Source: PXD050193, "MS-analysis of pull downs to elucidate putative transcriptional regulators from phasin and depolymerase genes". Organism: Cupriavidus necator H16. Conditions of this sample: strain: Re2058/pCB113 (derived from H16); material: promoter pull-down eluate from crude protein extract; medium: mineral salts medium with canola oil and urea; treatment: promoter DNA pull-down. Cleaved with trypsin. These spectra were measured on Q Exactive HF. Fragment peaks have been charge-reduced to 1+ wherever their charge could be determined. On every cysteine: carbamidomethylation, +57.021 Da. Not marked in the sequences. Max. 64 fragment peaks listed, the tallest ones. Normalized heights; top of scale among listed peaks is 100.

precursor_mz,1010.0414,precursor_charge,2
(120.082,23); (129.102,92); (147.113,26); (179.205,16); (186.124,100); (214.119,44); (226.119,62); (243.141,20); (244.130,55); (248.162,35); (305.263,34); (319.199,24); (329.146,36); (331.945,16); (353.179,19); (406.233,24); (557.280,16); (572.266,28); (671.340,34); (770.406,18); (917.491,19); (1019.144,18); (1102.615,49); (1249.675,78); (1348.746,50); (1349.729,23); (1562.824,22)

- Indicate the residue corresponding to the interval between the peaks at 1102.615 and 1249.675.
  Here the gap is 147.060, a match for phenylalanine (F) with its residue mass of 147.068.

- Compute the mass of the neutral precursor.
  Mass (neutral) 2018.068 Da, computed as (m/z − 1.00728) × 2.

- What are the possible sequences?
  NVDKDVVFGALEAALASATK
Confidence: 99%
Alternative assignments: -

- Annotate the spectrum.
  immonium F	120.082
y_1-H2O	129.102
y_1	147.113
a_2	186.124
b_2	214.119
DK internal	244.130
y_2	248.162
y_3	319.199
b_3	329.146
y_4	406.233
b_5	572.266
b_6	671.340
b_7	770.406
b_8	917.491
y_12	1102.615
y_13	1249.675
y_14	1348.746
y_16	1562.824

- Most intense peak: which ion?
  The peak at m/z 186.124 comes from a_2, that is, the first 2 residues (NV), charge 1+, minus CO.

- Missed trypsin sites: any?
  Missed sites: 1, after K4.

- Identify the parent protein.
  Transcription termination/antitermination protein NusA (nusA, Q0K9B8), residues 17 to 36.

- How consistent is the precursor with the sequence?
  -0.1 ppm, based on a calculated m/z of 1010.0415.